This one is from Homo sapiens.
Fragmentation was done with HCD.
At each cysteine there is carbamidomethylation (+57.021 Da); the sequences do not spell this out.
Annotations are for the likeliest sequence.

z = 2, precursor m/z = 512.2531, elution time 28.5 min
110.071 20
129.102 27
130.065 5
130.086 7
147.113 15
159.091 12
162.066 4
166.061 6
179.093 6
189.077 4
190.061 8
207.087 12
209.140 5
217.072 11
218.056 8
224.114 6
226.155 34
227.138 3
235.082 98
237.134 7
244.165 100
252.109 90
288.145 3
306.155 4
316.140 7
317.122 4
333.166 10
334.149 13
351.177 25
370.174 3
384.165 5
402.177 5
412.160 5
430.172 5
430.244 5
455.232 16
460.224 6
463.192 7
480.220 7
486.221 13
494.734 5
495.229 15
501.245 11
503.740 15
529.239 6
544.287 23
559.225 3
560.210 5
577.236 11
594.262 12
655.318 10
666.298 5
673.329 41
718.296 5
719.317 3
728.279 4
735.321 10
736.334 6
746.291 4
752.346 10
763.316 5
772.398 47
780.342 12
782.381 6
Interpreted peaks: {"y(1) +K": 147.113, "y(2) +P": 244.165, "y(3) +W": 430.244, "y(5) +GG": 544.287, "y(6) +E": 673.329, "y(7) +V": 772.398, "y(8)++ +H": 455.232, "b(2) +NH": 252.109, "b(3) +V": 351.177, "b(4) +E": 480.220, "b(6) +GG": 594.262, "b(7) +W": 780.342, "y(1)-H2O": 129.102, "y(1)-NH3": 130.086, "y(2)-H2O": 226.155, "y(2)-NH3": 227.138, "y(6)-H2O": 655.318, "b(2)-NH3": 235.082, "b(3)-H2O": 333.166, "b(3)-NH3": 334.149, "b(4)-NH3": 463.192, "b(6)-NH3": 577.236, "b(7)-NH3": 763.316, "a(2)": 224.114, "a(7)": 752.346, "precursor-NH3++": 503.740, "HV-CO internal": 209.140, "HV internal": 237.134, "EGGW internal": 430.172, "immonium H": 110.071, "immonium W": 159.091}
Peptide candidates:
1. NHVEGGWPK (0.99)
Elemental formula: C46H66N14O13
Monoisotopic mass: 1022.4934 Da
Precursor error: -1.7 ppm
Intensity explained: 77%
Protein: Dynein axonemal intermediate chain 2 (DNAI2, Q9GZS0)
Location: 75-83
Measured neutral mass: 1022.492 Da
Order not fixed by the main ion series: none